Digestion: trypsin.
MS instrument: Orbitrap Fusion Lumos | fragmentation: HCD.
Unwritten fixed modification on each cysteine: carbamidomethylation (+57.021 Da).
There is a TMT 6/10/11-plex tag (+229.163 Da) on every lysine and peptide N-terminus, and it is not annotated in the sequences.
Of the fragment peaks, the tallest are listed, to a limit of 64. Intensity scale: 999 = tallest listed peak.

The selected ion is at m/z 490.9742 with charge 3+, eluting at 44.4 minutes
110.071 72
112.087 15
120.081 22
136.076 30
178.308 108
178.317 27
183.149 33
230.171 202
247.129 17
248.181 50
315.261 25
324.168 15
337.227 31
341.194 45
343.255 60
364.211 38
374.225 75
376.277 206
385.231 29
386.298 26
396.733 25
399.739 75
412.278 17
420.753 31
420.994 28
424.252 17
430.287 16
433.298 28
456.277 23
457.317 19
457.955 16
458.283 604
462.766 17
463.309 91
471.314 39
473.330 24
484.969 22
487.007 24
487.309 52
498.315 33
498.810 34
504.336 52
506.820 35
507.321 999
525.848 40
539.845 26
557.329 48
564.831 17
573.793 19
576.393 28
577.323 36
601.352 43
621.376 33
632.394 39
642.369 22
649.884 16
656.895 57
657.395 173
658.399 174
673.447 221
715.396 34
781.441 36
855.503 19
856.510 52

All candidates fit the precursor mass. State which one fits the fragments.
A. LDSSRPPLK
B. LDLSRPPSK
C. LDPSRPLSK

Answer: C
b and y ions matched in the spectrum: 5 for A, 8 for B and 11 for C.

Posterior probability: 99%
Peak annotations: R-NH3 immonium = 112.087; whole tag = 230.171; a1 = 315.261; y4++ = 337.227; internal-PSR = 341.194; b1 = 343.255; y1 = 376.277; b5++ = 399.739; a2 = 430.287; b2 = 458.283; y2 = 463.309; precursor-H2O+++ = 484.969; y7-H2O++ = 498.315; y7-NH3++ = 498.810; y7++ = 507.321; y8++ = 564.831; y3 = 576.393; b4 = 642.369; y4 = 673.447; b5-NH3 = 781.441